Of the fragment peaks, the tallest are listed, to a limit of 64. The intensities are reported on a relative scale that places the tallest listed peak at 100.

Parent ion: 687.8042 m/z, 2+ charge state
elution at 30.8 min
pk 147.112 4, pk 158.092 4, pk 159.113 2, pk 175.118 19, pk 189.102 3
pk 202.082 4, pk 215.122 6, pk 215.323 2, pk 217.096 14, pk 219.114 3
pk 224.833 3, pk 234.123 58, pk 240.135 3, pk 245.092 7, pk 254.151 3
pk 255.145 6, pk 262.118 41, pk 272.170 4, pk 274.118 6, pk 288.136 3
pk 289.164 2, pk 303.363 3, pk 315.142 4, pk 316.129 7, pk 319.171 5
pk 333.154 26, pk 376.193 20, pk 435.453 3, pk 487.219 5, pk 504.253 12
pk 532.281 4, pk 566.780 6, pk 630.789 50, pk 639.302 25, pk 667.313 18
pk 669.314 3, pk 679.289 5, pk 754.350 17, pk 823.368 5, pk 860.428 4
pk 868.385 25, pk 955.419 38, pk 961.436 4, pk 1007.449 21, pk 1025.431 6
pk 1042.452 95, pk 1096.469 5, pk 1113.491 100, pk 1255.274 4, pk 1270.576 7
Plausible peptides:
- NFASSNSYQGSGR	0.99
Mods: none
Monoisotopic mass: 1373.5960 Da
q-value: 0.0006
Neutral mass: 1373.594 Da
Peak labels: y1-NH3 158.092; y1 175.118; SN internal 202.082; FA internal 219.114; a2 234.123; b2-NH3 245.092; b2 262.118; b3-H2O 315.142; b3-NH3 316.129; y3 319.171; b3 333.154; y4 376.193; y5-NH3 487.219; y5 504.253; y12++ 630.789; y6 667.313; p-NH3++ 679.289; y7 754.350; y8 868.385; y9 955.419; y10-NH3 1025.431; y10 1042.452; y11-NH3 1096.469; y11 1113.491

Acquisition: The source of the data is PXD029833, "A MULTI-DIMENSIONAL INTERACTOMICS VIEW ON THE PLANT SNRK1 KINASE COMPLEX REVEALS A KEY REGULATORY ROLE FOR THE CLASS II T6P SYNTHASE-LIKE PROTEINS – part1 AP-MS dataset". In terms of species, the sample is from Arabidopsis thaliana. Proteolysis: trypsin.